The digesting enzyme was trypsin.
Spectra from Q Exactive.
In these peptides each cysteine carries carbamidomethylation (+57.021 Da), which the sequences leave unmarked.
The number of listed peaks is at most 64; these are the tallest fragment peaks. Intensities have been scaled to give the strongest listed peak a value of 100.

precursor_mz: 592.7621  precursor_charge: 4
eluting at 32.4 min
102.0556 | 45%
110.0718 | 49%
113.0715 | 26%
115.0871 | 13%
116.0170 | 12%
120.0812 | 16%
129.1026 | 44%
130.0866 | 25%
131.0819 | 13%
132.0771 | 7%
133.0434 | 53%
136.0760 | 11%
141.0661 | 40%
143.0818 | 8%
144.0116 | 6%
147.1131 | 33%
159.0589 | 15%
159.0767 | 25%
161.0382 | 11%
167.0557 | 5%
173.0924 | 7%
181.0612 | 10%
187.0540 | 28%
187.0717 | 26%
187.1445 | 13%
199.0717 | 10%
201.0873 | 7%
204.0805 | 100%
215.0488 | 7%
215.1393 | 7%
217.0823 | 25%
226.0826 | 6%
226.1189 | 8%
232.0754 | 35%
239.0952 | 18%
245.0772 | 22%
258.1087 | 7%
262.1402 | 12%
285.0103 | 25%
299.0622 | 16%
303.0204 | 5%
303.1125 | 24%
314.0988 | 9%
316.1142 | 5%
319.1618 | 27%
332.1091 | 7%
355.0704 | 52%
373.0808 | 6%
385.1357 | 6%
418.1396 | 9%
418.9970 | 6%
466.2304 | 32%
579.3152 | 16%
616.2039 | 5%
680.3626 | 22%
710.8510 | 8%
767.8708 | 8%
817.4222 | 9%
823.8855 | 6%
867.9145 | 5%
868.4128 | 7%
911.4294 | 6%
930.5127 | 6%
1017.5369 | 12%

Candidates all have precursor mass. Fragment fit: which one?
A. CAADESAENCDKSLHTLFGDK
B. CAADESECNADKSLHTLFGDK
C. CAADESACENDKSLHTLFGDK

Candidate A.

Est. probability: 0.99
Matched peaks: imm. E at 102.06 | imm. H at 110.07 | internal AA-28 at 115.09 | imm. F at 120.08 | y1-18 at 129.10 | y1-17 at 130.09 | internal SA-28 at 131.08 | a1 at 133.04 | internal SA-18 at 141.07 | internal AA at 143.08 | y1 at 147.11 | internal SA at 159.08 | internal AE-28 at 173.09 | internal AD at 187.07 | internal TL-28 at 187.14 | internal ES-18 at 199.07 | internal AE at 201.09 | a2 at 204.08 | internal TL at 215.14 | internal ES at 217.08 | b2 at 232.08 | internal DE at 245.08 | internal AAD at 258.11 | y2 at 262.14 | b3 at 303.11 | internal DES-18 at 314.10 | internal ADE at 316.11 | y3 at 319.16 | internal DES at 332.11 | b4 at 418.14 | y4 at 466.23 | y5 at 579.32 | b6-18 at 616.20 | y6 at 680.36 | y12(2+) at 710.85 | y13(2+) at 767.87 | y7 at 817.42 | y14-17(2+) at 823.89 | y15(2+) at 867.91 | y15(2+) M+1 at 868.41 | y16(2+) at 911.43 | y8 at 930.51 | y9 at 1017.54